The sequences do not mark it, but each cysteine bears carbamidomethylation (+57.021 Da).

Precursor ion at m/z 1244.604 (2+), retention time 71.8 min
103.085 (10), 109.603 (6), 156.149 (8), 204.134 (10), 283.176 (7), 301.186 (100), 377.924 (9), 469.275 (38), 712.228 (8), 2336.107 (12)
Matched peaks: 204.134 -> y2 +GK | 301.186 -> y3 +P | 469.275 -> y5 +PA | 283.176 -> y3-H2O
Best hit: ADGFGDNPFYHCLVAEILPAPGK
Confidence: weak, 60%

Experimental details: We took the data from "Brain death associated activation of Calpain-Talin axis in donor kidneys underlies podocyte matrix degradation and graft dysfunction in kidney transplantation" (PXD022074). Derived from Homo sapiens. Sample details: run type: fraction series; material: kidney cortex biopsy, pooled; fraction: gel slice 22. The enzyme used for digestion was trypsin. Spectrometer: Q Exactive HF.